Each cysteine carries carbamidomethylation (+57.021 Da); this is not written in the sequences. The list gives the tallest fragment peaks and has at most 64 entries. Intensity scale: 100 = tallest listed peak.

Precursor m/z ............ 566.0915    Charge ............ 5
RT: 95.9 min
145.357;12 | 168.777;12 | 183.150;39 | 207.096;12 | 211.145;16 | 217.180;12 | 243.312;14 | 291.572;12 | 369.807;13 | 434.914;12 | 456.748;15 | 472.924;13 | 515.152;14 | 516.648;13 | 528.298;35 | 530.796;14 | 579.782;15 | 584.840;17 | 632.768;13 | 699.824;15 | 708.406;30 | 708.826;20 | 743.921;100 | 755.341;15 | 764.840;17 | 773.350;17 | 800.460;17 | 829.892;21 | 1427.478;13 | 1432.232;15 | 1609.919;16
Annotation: y7++ (456.748) | y9++ +MD (579.782) | y11++ +EE (708.826) | y12++ +E (773.350) | y13++ +L (829.892) | b9++ (528.298) | b10++ +L (584.840) | y11-H2O++ (699.824) | y12-NH3++ (764.840)
Top hit: DARLKETQILLEEEMDHIERETK
Posterior probability: 0.90
Formula: C119H200N34O43S; Monoisotopic mass: 2825.4229 Da; Mass error: -0.6 ppm; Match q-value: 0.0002; Organism: Trichoplusia ni; Residues the ladder does not order: D1-I9, M15-D16, H17-K23

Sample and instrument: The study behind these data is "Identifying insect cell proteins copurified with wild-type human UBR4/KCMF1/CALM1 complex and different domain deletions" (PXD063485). Organism: Trichoplusia ni. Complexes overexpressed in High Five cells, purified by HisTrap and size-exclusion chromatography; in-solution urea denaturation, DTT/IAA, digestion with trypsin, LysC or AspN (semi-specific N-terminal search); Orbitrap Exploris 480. Sample conditions: strain: High Five cells; material: purified recombinant human UBR4/KCMF1/CALM1 complex with copurified insect proteins; extract: HisTrap affinity and size-exclusion purification. Digestion of the proteins employed Asp-N. Fragmentation by HCD; spectra measured on Orbitrap Exploris 480.